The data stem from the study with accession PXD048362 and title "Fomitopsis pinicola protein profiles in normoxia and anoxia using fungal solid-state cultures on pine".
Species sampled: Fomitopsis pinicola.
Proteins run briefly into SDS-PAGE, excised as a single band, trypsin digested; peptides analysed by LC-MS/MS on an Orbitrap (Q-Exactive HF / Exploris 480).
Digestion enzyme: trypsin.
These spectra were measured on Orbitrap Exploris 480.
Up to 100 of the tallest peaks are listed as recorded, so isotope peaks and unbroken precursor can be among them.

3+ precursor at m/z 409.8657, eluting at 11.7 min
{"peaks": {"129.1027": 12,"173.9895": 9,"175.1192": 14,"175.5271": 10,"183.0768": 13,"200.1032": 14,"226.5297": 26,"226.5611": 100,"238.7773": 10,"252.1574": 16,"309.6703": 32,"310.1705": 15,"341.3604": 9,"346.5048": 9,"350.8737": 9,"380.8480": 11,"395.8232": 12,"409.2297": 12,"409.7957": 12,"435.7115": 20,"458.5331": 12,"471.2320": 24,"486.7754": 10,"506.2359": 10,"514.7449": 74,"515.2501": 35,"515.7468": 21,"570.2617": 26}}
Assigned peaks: 514.7449 is y9++ | 515.2501 is y9++ isotope | 309.6703 is y5++ | 570.2617 is y10-NH3++ | 471.2320 is y8++ | 515.7468 is y9++ 2nd isotope | 435.7115 is y7++ | 252.1574 is y4++ | 310.1705 is y5++ isotope | 175.1192 is y1 | 200.1032 is b2 | 183.0768 is b2-NH3 | 506.2359 is y9-NH3++
Hits:
1. AQSAHDDRATR | 0.99
Modifications: none | Theoretical neutral mass: 1226.5752 Da | Intensity explained: 54% | Neutral mass: 1226.575 Da | Stretches of unproven order: A1-Q2, H5-D6, R8-T10